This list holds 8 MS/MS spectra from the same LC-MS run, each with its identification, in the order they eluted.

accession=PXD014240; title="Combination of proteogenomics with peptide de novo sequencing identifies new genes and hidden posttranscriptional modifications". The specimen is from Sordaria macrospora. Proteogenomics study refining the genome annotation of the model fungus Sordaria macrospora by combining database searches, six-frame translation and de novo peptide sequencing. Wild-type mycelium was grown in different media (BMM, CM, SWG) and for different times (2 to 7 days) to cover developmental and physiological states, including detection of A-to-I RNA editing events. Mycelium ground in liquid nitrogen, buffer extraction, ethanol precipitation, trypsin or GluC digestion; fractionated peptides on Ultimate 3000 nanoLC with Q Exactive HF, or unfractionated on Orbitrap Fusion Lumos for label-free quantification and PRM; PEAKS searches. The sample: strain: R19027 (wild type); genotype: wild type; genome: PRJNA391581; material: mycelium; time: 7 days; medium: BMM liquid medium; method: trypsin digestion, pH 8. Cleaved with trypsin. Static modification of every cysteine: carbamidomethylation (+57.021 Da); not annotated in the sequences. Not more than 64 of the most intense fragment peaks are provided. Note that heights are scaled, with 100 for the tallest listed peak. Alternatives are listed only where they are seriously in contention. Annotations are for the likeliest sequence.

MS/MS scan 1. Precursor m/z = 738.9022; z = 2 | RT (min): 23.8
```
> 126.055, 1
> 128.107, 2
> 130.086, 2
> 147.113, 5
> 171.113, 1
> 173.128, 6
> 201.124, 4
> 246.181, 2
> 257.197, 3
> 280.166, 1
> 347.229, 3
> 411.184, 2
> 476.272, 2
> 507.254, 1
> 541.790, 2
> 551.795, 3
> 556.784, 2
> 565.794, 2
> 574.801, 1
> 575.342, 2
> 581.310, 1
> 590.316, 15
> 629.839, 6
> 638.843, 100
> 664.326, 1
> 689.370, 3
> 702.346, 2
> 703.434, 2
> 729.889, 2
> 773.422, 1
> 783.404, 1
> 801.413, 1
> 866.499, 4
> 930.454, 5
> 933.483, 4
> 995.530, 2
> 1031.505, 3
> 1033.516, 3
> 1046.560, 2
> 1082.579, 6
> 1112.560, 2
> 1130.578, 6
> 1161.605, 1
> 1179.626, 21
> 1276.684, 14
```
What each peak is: y1 = 147.113; y2 = 246.181; y3 = 347.229; y4 = 476.272; y5 = 575.342; y6 = 703.434; y7 = 866.499; y9 = 1082.579; y9++ = 541.790; y10 = 1179.626; y10++ = 590.316; y11 = 1276.684; y11++ = 638.843; y12++ = 689.370; b2 = 201.124; b10 = 1130.578; b10++ = 565.794; y1-NH3 = 130.086; y10-H2O++ = 581.310; y11-H2O++ = 629.839; b3-H2O = 280.166; b10-H2O = 1112.560; b10-H2O++ = 556.784; a2 = 173.128; precursor-H2O++ = 729.889; internal-PPSE = 411.184; internal-PPSEYK = 702.346
Ranked matches:
1. VTPPSEYKVETVK | almost certain

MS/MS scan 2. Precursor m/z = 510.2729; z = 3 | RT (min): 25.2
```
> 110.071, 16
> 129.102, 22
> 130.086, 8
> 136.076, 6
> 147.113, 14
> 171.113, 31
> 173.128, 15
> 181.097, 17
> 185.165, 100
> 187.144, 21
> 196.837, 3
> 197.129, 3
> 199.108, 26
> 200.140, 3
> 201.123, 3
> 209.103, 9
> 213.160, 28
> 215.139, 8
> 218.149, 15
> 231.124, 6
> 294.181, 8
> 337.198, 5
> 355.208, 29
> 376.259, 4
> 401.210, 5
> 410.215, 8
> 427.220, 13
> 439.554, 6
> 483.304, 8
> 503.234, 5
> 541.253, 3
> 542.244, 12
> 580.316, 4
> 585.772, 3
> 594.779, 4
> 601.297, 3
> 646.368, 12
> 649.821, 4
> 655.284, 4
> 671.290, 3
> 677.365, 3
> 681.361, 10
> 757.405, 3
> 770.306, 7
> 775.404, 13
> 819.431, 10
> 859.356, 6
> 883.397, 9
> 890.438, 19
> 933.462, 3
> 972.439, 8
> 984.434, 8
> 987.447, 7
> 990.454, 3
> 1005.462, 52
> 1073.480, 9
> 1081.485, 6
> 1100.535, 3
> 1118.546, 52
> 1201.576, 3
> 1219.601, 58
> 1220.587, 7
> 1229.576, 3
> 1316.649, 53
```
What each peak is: y1 = 147.113; y2 = 218.149; y3 = 355.208; y4 = 483.304; y5 = 646.368; y6 = 775.404; y7 = 890.438; y8 = 1005.462; y8++ = 503.234; y9 = 1118.546; y10 = 1219.601; y11 = 1316.649; y11+++ = 439.554; b2 = 213.160; y1-H2O = 129.102; y1-NH3 = 130.086; y2-H2O = 200.140; y2-NH3 = 201.123; y3-H2O = 337.198; y6-H2O = 757.405; y8-H2O = 987.447; y9-H2O = 1100.535; y10-H2O = 1201.576; y10-H2O++ = 601.297; y11-H2O++ = 649.821; a2 = 185.165; internal-PT-CO = 171.113; internal-PT-H2O = 181.097; internal-TL-CO = 187.144; internal-TL-H2O = 197.129; internal-PT = 199.108; internal-HA = 209.103; internal-TL = 215.139; internal-PTLD = 427.220; internal-PTLDD = 542.244; internal-PTLDDE = 671.290; imm(H) = 110.071; imm(Y) = 136.076
Ranked matches:
1. VLPTLDDEYKHAK | almost certain

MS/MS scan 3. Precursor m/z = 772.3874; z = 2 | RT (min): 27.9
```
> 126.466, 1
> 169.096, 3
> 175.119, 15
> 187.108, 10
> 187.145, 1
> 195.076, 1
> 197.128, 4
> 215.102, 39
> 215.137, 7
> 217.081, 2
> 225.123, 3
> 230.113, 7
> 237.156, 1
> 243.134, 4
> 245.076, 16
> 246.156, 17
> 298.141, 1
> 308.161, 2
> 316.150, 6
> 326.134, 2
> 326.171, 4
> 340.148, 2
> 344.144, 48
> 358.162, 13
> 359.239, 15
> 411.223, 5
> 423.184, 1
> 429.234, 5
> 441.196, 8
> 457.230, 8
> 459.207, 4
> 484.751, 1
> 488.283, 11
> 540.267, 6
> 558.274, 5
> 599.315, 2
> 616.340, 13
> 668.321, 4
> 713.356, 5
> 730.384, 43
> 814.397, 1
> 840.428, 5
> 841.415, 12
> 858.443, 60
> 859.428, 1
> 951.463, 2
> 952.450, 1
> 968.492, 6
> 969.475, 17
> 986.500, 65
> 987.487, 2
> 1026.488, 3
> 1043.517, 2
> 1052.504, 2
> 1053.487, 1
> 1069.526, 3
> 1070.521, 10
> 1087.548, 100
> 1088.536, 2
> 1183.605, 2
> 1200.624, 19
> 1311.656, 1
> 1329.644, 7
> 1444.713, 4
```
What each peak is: y1 = 175.119; y2 = 246.156; y3 = 359.239; y4 = 488.283; y5 = 616.340; y6 = 730.384; y7 = 858.443; y8 = 986.500; y9 = 1087.548; y10 = 1200.624; y12 = 1444.713; b2 = 215.102; b3 = 344.144; b4 = 457.230; b5 = 558.274; b7 = 814.397; y5-NH3 = 599.315; y6-NH3 = 713.356; y7-H2O = 840.428; y7-NH3 = 841.415; y8-H2O = 968.492; y8-NH3 = 969.475; y8-H2O++ = 484.751; y9-NH3 = 1070.521; y10-NH3 = 1183.605; y11-H2O = 1311.656; b3-H2O = 326.134; b5-H2O = 540.267; b6-H2O = 668.321; a2 = 187.108; a3 = 316.150; a4 = 429.234; internal-LT-CO = 187.145; internal-LT-H2O = 197.128; internal-LT = 215.137; internal-DE-CO = 217.081; internal-EL-H2O = 225.123; internal-TQ = 230.113; internal-EL = 243.134; internal-DE = 245.076; internal-DEL-H2O = 340.148; internal-DEL = 358.162; internal-DELT = 459.207
Ranked matches:
1. VDELTQQNQELAR | almost certain

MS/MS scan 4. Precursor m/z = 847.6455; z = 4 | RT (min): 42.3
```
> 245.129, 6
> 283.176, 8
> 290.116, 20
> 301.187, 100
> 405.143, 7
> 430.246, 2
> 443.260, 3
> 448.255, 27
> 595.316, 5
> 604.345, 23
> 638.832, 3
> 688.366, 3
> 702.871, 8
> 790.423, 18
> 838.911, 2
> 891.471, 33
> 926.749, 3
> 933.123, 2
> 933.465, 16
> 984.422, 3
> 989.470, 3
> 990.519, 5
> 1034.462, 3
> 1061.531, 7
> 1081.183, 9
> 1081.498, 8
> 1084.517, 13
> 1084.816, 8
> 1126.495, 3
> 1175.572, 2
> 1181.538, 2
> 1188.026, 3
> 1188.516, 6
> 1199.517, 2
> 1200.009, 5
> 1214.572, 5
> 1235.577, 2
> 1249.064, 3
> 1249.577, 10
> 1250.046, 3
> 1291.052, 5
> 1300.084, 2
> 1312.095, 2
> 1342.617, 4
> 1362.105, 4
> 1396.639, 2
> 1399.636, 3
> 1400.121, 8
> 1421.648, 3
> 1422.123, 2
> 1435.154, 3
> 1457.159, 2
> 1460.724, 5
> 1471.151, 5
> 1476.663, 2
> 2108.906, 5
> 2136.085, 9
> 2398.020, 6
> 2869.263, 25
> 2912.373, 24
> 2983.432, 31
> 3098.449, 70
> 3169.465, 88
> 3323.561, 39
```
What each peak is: y3 = 301.187; y4 = 448.255; y6 = 604.345; y7 = 790.423; y8 = 891.471; y12++ = 638.832; y19 = 2136.085; y26+++ = 933.123; y27 = 2912.373; y28 = 2983.432; y29 = 3098.449; y30 = 3169.465; b3 = 290.116; b4 = 405.143; b23 = 2398.020; b23++ = 1199.517; b24++ = 1249.064; y3-H2O = 283.176; y4-H2O = 430.246; b25-NH3++ = 1291.052; internal-FP = 245.129; b23++ 13C = 1200.009
Ranked matches:
1. M(ox)AADADGTTSEADRRPHEPSTNAVTWGVFPGK | highly likely

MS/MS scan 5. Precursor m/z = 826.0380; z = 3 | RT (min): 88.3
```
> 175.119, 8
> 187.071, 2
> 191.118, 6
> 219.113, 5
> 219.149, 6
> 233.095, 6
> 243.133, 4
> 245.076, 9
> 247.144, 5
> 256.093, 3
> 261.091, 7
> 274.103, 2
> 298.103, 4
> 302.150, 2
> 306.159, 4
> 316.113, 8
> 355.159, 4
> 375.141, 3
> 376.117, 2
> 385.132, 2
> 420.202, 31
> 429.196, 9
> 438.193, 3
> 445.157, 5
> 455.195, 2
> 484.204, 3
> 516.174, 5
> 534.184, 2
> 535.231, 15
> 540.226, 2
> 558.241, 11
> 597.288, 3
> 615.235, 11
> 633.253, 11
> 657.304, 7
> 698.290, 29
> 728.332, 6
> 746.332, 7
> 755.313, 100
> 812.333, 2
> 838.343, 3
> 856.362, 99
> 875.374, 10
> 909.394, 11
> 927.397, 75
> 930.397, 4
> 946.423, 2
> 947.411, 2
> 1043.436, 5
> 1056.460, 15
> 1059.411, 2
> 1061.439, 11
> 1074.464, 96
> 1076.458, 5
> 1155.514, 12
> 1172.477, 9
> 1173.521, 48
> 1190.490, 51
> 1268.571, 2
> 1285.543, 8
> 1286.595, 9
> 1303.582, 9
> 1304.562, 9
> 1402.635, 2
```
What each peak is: y1 = 175.119; y2 = 306.159; y3 = 420.202; y4 = 535.231; y5 = 698.290; y6 = 755.313; y7 = 856.362; y8 = 927.397; y9 = 1074.464; y10 = 1173.521; b2 = 261.091; b3 = 376.117; b5 = 534.184; b6 = 633.253; b7 = 746.332; b8 = 875.374; b9 = 946.423; b10 = 1061.439; b11 = 1190.490; b12 = 1303.582; b13 = 1402.635; y7-H2O = 838.343; y8-H2O = 909.394; y8-H2O++ = 455.195; y9-H2O = 1056.460; y10-H2O = 1155.514; b5-H2O = 516.174; b6-H2O = 615.235; b7-H2O = 728.332; b10-H2O = 1043.436; b11-H2O = 1172.477; b12-H2O = 1285.543; a2 = 233.095; internal-AD = 187.071; internal-FA-CO = 191.118; internal-FA = 219.113; internal-VF-CO = 219.149; internal-LE = 243.133; internal-ED = 245.076; internal-VF = 247.144; internal-DGT-H2O = 256.093; internal-DGT = 274.103; internal-EAD-H2O = 298.103; internal-EAD = 316.113; internal-LEAD = 429.196; internal-EADE = 445.157
Ranked matches:
1. MEDGTVLEADEIVFATGYDNMR | almost certain

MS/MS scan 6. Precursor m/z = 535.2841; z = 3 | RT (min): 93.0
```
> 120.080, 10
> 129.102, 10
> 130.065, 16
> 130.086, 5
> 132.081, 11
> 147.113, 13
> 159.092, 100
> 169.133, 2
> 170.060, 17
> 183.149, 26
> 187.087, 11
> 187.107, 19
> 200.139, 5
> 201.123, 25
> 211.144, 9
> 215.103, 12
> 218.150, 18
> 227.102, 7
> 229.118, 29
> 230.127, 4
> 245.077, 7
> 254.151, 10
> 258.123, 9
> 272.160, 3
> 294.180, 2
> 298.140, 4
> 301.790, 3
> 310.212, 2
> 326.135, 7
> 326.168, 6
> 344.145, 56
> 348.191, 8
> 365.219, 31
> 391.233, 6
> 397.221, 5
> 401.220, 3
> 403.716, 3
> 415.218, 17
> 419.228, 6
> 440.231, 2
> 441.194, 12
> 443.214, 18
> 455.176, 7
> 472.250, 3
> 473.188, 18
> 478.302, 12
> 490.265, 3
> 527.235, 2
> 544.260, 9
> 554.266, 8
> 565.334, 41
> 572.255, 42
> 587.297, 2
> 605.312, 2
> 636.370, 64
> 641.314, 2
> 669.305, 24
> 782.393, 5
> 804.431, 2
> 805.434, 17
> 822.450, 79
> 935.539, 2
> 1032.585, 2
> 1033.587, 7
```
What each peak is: y1 = 147.113; y2 = 218.150; y3 = 365.219; y4 = 478.302; y5 = 565.334; y6 = 636.370; y7 = 822.450; y8 = 935.539; y9 = 1032.585; b2 = 229.118; b3 = 344.145; b4 = 443.214; b5 = 572.255; b6 = 669.305; b7 = 782.393; y1-H2O = 129.102; y1-NH3 = 130.086; y2-H2O = 200.139; y3-NH3 = 348.191; b3-H2O = 326.135; a2 = 201.123; a4 = 415.218; a5 = 544.260; a6 = 641.314; internal-PI-CO = 183.149; internal-DV-CO = 187.107; internal-PI = 211.144; internal-DV = 215.103; internal-EP = 227.102; internal-WA-CO = 230.127; internal-ED = 245.077; internal-ASL-H2O = 254.151; internal-WA = 258.123; internal-ASL = 272.160; internal-PIW = 397.221; internal-ASLF = 419.228; internal-EDVE = 473.188; imm(F) = 120.080; imm(W) = 159.092
Ranked matches:
1. VEDVEPIWASLFAK | almost certain

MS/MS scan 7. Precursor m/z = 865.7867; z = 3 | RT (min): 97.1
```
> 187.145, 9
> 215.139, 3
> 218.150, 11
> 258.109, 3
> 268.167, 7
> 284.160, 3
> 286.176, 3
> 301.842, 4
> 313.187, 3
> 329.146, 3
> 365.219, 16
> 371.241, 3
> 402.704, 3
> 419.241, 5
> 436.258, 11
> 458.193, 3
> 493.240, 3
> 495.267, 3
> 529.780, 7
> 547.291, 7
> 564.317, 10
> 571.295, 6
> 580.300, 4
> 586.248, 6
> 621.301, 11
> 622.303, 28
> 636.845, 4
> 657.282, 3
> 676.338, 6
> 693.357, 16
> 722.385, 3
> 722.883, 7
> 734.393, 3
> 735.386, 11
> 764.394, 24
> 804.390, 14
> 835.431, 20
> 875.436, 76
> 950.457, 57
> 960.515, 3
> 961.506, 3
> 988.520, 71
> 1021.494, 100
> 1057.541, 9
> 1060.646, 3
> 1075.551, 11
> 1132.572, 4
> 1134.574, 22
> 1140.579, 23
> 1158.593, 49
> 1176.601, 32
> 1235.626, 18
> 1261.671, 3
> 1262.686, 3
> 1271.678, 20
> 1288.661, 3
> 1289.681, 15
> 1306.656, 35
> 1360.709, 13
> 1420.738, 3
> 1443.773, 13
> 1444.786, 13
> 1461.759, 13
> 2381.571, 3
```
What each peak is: y2 = 218.150; y3 = 365.219; y4 = 436.258; y5 = 564.317; y6 = 693.357; y7 = 764.394; y8 = 835.431; y9 = 950.457; y10 = 1021.494; y11 = 1134.574; y12 = 1235.626; y13 = 1306.656; y19++ = 960.515; b3 = 419.241; b4 = 547.291; b5 = 676.338; b6 = 804.390; b6++ = 402.704; b7 = 875.436; b8 = 988.520; b9 = 1075.551; b10 = 1176.601; b11 = 1289.681; b12 = 1360.709; b13 = 1461.759; y13-H2O = 1288.661; b9-H2O = 1057.541; b10-H2O = 1158.593; b11-H2O = 1271.678; b13-H2O = 1443.773; b13-H2O++ = 722.385; b13-NH3++ = 722.883; internal-TI-CO = 187.145; internal-TI = 215.139; internal-QE = 258.109; internal-TIA-H2O = 268.167; internal-TIA = 286.176; internal-QAL = 313.187; internal-EQA = 329.146; b13-H2O 13C = 1444.786
Ranked matches:
1. RYVQEQALSTIATIADAAEQAFAK | almost certain

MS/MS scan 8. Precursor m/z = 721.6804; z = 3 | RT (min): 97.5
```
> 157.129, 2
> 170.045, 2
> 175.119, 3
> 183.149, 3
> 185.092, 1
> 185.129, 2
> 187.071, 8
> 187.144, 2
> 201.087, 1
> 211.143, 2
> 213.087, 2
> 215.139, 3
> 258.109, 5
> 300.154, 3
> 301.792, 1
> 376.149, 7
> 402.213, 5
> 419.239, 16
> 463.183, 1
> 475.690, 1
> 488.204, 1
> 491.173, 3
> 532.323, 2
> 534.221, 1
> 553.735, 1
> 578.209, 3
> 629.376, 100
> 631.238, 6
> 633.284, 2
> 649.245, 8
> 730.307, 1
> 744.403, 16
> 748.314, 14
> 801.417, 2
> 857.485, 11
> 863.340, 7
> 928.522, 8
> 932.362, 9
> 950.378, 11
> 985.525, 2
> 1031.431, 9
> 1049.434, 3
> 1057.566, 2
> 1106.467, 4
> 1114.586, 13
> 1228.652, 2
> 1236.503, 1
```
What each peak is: y1 = 175.119; y3 = 419.239; y4 = 532.323; y5 = 629.376; y6 = 744.403; y7 = 857.485; y8 = 928.522; y9 = 1057.566; y10 = 1114.586; b2 = 213.087; b3 = 376.149; b4 = 491.173; b5 = 578.209; b6 = 649.245; b7 = 748.314; b8 = 863.340; b9 = 950.378; b10 = 1049.434; b11 = 1106.467; y3-NH3 = 402.213; b6-H2O = 631.238; b7-H2O = 730.307; b9-H2O = 932.362; b10-H2O = 1031.431; a2 = 185.092; a4 = 463.183; internal-PL-CO = 183.149; internal-AL = 185.129; internal-GE = 187.071; internal-EA = 201.087; internal-PL = 211.143; internal-GEA = 258.109; internal-ALD = 300.154; internal-PYDSA = 534.221; internal-PYDSAV = 633.284
Ranked matches:
1. DPYDSAVDSVGEALDPLPFR | almost certain